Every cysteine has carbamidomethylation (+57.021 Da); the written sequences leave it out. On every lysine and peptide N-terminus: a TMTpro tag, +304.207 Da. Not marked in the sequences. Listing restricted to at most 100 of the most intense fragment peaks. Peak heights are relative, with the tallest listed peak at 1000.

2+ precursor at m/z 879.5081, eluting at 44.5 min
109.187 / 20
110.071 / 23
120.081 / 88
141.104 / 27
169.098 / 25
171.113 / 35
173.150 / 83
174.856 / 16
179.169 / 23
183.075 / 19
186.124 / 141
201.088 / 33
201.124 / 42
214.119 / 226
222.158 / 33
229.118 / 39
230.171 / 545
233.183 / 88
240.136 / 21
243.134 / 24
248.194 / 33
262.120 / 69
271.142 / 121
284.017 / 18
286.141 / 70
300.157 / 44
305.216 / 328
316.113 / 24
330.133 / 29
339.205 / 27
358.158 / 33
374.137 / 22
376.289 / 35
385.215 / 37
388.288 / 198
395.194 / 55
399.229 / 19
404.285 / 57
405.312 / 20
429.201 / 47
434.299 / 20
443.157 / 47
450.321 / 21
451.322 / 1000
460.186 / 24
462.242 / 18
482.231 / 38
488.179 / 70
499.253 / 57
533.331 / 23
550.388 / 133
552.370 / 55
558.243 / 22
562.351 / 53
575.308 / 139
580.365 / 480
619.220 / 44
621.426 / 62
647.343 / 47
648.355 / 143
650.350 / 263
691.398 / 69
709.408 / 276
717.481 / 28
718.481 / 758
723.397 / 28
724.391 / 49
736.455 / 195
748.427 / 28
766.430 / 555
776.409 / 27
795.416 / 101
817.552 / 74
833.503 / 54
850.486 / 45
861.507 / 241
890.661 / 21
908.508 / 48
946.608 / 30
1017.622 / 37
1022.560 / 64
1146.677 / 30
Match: VEDFLNPSTK (confidence 99%)
Share of listed intensity explained: 27%
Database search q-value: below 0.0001
Species: Mus musculus
Observed mass: 1757.002 Da
Stretches of unproven order: P7-S8
Interpreted peaks: y1+ 451.32, y2+ 552.37, y4+ 736.46, b1+ 404.29, b2+ 533.33, b3+ 648.36, b4+ 795.42, b5+ 908.51, b6+ 1022.56, y1-NH3+ 434.30, a1+ 376.29, internal PST 286.14, F immonium 120.08, tag ion 305.22

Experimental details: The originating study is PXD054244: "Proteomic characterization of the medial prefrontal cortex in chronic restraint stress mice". This one is from Mus musculus. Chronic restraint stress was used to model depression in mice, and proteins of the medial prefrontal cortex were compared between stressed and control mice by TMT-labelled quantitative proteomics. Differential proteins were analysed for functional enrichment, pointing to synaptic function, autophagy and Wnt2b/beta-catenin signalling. Proteolysis: trypsin. Mass spectrometer: Orbitrap Fusion Lumos.